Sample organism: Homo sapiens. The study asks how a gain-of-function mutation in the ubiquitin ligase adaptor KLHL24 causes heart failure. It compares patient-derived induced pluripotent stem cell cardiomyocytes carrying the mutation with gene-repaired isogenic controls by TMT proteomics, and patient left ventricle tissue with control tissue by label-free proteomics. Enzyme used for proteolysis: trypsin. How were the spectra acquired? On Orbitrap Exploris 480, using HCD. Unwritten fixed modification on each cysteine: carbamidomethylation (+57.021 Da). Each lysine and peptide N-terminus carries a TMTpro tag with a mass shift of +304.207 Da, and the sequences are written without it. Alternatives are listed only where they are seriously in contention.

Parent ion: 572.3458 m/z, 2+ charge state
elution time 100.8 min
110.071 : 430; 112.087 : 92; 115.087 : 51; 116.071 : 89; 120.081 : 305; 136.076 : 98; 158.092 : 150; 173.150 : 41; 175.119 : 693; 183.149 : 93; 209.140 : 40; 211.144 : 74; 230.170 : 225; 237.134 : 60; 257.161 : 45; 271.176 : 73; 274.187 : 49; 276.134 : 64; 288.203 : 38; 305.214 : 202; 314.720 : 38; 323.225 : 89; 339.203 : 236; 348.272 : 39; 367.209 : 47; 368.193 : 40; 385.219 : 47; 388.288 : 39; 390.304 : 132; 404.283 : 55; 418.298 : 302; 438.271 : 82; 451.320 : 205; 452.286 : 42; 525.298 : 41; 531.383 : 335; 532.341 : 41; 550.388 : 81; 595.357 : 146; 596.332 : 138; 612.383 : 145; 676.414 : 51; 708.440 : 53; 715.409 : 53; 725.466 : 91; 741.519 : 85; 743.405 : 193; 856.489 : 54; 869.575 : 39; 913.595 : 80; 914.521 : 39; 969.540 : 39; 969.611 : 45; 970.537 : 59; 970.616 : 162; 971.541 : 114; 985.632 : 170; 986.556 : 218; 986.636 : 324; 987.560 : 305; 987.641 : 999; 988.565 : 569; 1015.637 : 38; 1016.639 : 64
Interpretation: YGAFLLR (prob. 0.98)
Mods: only the fixed ones | Calculated monoisotopic mass: 1142.6773 Da | Mass error: -0.2 ppm | Intensity explained: 25% | Backbone bonds with an ion: 6 of 6 | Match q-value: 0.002 | Protein: Protein RRP5 homolog (PDCD11, Q14690) | Location: 1731-1737 | Organism: Homo sapiens | Order not shown by the fragments: none
Fragment annotation: 175.119 (y1) | 288.203 (y2) | 676.414 (y6) | 525.298 (b2) | 596.332 (b3) | 743.405 (b4) | 856.489 (b5) | 158.092 (y1-NH3) | 271.176 (y2-NH3) | 715.409 (a4) | 276.134 (int(GAF)) | 112.087 (immonium R-NH3) | 120.081 (immonium F) | 136.076 (immonium Y) | 305.214 (intact tag)